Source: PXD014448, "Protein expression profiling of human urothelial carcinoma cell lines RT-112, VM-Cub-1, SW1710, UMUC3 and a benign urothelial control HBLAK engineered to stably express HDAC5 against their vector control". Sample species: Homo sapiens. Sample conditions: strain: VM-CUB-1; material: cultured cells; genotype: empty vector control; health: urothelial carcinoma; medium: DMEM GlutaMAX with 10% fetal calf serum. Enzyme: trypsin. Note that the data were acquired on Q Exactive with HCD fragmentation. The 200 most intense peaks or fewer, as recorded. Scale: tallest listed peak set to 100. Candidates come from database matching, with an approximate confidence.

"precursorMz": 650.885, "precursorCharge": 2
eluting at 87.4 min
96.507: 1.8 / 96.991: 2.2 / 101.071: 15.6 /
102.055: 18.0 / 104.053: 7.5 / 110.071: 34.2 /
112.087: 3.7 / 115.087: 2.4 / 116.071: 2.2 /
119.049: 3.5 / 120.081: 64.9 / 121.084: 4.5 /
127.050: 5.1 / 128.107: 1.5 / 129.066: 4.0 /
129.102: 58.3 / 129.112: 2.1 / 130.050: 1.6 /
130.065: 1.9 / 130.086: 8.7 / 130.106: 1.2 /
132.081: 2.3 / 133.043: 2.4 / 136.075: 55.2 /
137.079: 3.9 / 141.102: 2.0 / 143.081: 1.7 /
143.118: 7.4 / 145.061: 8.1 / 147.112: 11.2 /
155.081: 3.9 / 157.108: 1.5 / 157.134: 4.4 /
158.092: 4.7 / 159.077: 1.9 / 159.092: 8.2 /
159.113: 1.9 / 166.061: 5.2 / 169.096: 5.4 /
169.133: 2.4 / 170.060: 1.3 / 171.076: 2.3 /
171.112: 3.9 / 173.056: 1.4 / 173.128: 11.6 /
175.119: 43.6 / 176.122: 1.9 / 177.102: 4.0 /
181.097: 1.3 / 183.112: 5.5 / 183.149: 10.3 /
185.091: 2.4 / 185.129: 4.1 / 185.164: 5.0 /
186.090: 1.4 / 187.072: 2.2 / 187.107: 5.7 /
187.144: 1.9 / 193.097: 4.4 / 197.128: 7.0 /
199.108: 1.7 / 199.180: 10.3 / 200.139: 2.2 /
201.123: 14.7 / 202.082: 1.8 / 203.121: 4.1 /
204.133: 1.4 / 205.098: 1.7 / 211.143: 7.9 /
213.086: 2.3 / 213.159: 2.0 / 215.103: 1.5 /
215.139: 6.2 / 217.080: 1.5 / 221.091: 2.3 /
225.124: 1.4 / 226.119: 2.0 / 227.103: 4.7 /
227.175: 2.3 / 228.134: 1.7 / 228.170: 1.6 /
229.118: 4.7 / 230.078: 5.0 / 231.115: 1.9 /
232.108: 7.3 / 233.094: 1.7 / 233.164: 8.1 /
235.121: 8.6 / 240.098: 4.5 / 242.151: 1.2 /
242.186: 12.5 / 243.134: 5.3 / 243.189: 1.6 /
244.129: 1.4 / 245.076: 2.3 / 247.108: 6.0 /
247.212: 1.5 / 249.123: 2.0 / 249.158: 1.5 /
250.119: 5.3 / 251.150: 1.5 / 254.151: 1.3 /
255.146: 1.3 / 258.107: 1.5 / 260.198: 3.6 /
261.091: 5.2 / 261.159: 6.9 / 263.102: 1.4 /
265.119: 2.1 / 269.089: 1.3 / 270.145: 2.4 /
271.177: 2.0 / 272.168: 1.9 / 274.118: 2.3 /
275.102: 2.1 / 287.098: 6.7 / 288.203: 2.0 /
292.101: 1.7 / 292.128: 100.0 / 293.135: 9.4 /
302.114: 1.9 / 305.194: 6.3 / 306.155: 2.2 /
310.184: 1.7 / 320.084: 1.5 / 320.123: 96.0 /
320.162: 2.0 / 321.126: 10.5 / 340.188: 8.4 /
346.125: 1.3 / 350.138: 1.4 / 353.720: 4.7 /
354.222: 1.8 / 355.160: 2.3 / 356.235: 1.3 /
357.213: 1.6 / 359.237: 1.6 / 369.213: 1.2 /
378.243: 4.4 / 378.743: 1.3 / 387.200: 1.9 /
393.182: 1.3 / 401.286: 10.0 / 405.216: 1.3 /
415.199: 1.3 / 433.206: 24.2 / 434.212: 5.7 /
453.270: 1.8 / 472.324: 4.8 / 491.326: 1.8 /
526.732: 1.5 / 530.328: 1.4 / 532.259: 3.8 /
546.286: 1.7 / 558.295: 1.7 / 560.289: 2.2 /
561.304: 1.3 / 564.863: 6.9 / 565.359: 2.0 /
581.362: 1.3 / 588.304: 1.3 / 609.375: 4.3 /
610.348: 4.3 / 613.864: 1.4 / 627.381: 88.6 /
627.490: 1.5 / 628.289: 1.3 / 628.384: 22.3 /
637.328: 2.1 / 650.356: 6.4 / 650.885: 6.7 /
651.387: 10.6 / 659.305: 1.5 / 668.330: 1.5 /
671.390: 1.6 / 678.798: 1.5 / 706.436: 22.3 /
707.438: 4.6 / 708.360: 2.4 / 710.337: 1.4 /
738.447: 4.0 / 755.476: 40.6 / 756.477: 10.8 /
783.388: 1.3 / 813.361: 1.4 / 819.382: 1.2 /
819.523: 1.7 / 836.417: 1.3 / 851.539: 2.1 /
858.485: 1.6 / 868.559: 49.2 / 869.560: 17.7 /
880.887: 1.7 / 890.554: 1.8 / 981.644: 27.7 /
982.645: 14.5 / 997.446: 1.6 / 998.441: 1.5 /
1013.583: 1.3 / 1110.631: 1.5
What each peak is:
102.06: imm. E
112.09: imm. R-NH3
120.08: imm. F
121.08: imm. F isotope
129.11: imm. R
145.06: a1
157.11: y1-H2O
158.09: y1-NH3
173.06: b1
175.12: y1
176.12: y1 isotope
199.11: internal PE-CO
199.18: internal LL-CO
215.14: internal EL-CO
225.12: internal EL-H2O
227.10: internal PE
227.18: internal LL
233.16: internal FL-CO
242.19: internal LK
243.13: internal EL
243.19: internal LK isotope
261.16: internal FL
271.18: y2-NH3
288.20: y2
292.13: a2
293.14: a2 isotope
302.11: b2-H2O
320.12: b2
321.13: b2 isotope
340.19: internal PEL
378.24: y6++
378.74: y6++ isotope
401.29: y3
405.22: a3
415.20: b3-H2O
433.21: b3
434.21: b3 isotope
453.27: internal PELL
491.33: y8++
530.33: y4
546.29: b4
564.86: y9++
609.38: y5-H2O
627.38: y5
628.38: y5 isotope
650.89: parent++
651.39: parent++ isotope
738.45: y6-NH3
755.48: y6
756.48: y6 isotope
851.54: y7-NH3
868.56: y7
869.56: y7 isotope
981.64: y8
982.65: y8 isotope
ID: (cam)-DFLLKPELLR - 0.85
Modifications: carbamidomethylation on the N-terminus
Monoisotopic mass: 1299.7551 Da
Share of listed intensity explained: 57%
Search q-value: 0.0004
Residues whose order the peaks leave open: none